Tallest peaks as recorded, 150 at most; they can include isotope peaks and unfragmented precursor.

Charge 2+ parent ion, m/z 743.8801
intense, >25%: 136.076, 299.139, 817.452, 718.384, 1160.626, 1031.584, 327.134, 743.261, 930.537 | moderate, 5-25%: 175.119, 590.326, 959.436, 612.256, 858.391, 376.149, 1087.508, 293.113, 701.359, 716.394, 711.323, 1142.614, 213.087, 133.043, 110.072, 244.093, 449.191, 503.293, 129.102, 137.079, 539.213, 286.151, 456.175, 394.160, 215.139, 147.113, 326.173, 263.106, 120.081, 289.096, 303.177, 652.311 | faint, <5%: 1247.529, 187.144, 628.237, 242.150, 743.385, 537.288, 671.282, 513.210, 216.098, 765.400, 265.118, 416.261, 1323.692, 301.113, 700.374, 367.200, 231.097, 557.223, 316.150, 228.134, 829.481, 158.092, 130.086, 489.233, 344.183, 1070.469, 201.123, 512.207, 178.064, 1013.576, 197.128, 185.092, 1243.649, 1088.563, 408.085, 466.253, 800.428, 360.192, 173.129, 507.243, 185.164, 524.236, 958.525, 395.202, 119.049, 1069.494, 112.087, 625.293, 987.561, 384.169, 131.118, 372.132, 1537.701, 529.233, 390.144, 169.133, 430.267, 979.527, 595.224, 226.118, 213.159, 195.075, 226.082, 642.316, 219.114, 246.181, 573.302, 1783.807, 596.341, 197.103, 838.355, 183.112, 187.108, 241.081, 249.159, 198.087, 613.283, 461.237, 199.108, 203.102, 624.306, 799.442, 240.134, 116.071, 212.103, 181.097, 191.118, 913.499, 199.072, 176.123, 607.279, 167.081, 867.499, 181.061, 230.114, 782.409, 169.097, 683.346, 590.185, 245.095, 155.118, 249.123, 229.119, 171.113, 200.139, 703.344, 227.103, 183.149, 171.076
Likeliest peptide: YYETLVQSSIQR, 0.99
Chemical formula: C66H103N17O22 | Calculated monoisotopic mass: 1485.7464 Da | Share of listed intensity explained: 66% | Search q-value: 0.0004 | Neutral mass: 1485.746 Da | Order not fixed by the main ion series: none
Annotated peaks:
112.09: imm. R-NH3
136.08: imm. Y
137.08: imm. Y 13C
158.09: y1-NH3
173.13: int(SI-CO)
175.12: y1
176.12: y1 13C
183.11: int(SI-H2O)
185.16: int(LV-CO)
187.14: int(TL-CO)
197.13: int(TL-H2O)
198.09: int(QS-H2O)
200.14: int(VQ-CO)
201.12: int(SI)
203.10: int(ET-CO)
213.09: int(ET-H2O)
213.16: int(LV)
215.14: int(TL)
216.10: int(QS)
228.13: int(VQ)
231.10: int(ET)
242.15: int(IQ)
265.12: int(YE-CO)
286.15: y2-NH3
293.11: int(YE)
299.14: a2
303.18: y2
326.17: int(ETL-H2O)
327.13: b2
344.18: int(ETL)
376.15: int(YET-H2O)
394.16: int(YET)
416.26: y3
456.18: b3
503.29: y4
507.24: int(YETL)
529.23: a4
539.21: b4-H2O
557.22: b4
573.30: y5-NH3
590.33: y5
700.37: y6-H2O
701.36: y6-NH3
718.38: y6
799.44: y7-H2O
800.43: y7-NH3
817.45: y7
930.54: y8
1013.58: y9-H2O
1031.58: y9
1142.61: y10-H2O
1160.63: y10
1323.69: y11

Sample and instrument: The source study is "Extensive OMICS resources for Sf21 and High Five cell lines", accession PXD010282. Species listed for the study: Spodoptera frugiperda and Trichoplusia ni. The sample: strain: Sf21; material: cells; extract: tryptic peptides, high pH reversed-phase prefractionated; method: MaxQuant Andromeda peak list, HCD FTMS. Digested with trypsin. Processing: isotope clusters collapsed and converted to charge 1; other peaks left as measured.